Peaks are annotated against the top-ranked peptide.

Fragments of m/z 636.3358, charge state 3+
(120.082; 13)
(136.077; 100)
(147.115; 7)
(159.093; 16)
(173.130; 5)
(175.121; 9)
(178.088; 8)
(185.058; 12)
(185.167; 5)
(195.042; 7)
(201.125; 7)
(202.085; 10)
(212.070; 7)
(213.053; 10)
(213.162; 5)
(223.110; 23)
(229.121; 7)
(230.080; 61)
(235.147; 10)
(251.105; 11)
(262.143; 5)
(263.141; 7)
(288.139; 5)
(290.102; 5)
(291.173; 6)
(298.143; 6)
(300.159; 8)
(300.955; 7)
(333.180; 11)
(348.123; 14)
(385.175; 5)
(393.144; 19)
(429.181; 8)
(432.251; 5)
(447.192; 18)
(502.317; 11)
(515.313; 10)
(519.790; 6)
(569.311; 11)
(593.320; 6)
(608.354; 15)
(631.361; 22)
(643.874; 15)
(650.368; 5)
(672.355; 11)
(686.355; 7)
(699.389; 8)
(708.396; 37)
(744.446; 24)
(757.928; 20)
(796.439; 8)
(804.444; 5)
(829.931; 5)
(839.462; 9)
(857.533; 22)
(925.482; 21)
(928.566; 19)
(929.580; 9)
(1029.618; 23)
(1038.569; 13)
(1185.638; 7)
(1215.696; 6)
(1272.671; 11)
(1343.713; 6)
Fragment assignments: 136.08 -> Y immonium; 159.09 -> W immonium; 175.12 -> y1; 201.13 -> internal-VE-CO; 202.09 -> a2; 212.07 -> b2-H2O; 213.05 -> b2-NH3; 229.12 -> internal-VE; 230.08 -> b2; 235.15 -> internal-YV-CO; 263.14 -> internal-YV; 288.14 -> internal-WT; 300.16 -> internal-VEA; 393.14 -> b3; 502.32 -> y4; 515.31 -> y9²⁺; 608.35 -> y10²⁺; 631.36 -> y5; 643.87 -> y11²⁺; 699.39 -> y12-H2O²⁺; 708.40 -> y12²⁺; 744.45 -> y6; 757.93 -> y13²⁺; 839.46 -> y14²⁺; 857.53 -> y7; 928.57 -> y8; 1029.62 -> y9; 1215.70 -> y10
Leading candidate: DNYVEAWTALIEAQKR
ID confidence: 99%
Error: +14.2 ppm
Share of listed intensity explained: 62%
Bonds covered: 12 of 15
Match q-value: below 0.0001
Precursor neutral mass: 1905.986 Da
Apparently also in the isolation window: YSDSLASFIENLHVADK, charge 3, m/z 636.99; its peaks: 147.12 -> y1; 251.11 -> b2; 262.14 -> y2; 333.18 -> y3; 432.25 -> y4; 569.31 -> y5; 796.44 -> y7; 925.48 -> y8; 1038.57 -> y9; 1185.64 -> y10; 1272.67 -> y11; 1343.71 -> y12

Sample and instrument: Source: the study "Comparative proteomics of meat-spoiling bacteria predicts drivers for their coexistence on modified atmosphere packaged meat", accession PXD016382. Digestion enzyme: trypsin. Measured on Q Exactive HF-X (HCD).